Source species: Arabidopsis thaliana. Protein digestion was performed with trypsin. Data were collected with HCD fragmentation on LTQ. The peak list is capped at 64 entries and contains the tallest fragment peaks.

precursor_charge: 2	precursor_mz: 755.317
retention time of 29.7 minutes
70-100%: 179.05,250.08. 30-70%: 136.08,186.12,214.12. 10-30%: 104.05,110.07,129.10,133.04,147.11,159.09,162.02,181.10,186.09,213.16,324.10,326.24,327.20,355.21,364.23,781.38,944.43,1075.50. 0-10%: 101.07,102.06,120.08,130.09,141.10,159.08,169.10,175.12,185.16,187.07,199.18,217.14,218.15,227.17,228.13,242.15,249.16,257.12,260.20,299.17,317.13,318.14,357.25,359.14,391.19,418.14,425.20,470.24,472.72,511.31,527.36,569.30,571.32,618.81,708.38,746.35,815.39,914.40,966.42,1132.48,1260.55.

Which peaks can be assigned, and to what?
m/z 179.05: y1 +C(+57.02)
m/z 250.08: y2 +A
m/z 227.17: b2 +LI
m/z 364.23: b3 +H
m/z 815.39: b7
m/z 944.43: b8 +E
m/z 472.72: b8++
m/z 1132.48: b10 +MG
m/z 1260.55: b11 +Q
m/z 418.14: y4-NH3
m/z 199.18: a2
m/z 317.13: internal MGQ
m/z 101.07: immonium Q
m/z 102.06: immonium E
m/z 104.05: immonium M
m/z 110.07: immonium H
m/z 120.08: immonium F
m/z 133.04: immonium C(cam)

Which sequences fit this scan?
LIHFSGC(+57.02)EMGQAC(+57.02) - 99%